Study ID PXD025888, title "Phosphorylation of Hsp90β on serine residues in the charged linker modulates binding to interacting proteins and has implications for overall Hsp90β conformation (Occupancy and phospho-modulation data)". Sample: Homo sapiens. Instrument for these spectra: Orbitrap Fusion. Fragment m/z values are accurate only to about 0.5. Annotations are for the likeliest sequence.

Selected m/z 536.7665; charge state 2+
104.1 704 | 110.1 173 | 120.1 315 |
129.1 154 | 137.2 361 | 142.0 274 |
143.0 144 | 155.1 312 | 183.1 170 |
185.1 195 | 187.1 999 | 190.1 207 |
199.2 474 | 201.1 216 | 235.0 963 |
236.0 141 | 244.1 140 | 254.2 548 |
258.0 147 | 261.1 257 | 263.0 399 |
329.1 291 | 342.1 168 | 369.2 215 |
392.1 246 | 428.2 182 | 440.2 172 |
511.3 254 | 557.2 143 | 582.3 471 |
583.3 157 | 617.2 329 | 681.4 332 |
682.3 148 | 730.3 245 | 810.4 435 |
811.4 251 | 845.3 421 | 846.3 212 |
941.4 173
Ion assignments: {"155.1": "y1", "254.2": "y2", "369.2": "y3", "440.2": "y4", "511.3": "y5", "582.3": "y6", "681.4": "y7", "810.4": "y8", "941.4": "y9", "263.0": "b2", "392.1": "b3", "137.2": "y1-H2O", "235.0": "a2", "583.3": "y6 M+1", "682.3": "y7 M+1", "811.4": "y8 M+1"}
Shortlist:
- MMEVAAADVK(+8) | confident
PTMs: a heavy SILAC label on K10 | Calculated mass: 1071.5184 Da | Precursor error: +0.0 ppm | Share of listed intensity explained: 45% | Source protein: Cytosolic non-specific dipeptidase (CNDP2, Q96KP4) | Position in protein: 44-53 | Precursor neutral mass: 1071.518 Da | Order taken from the database: none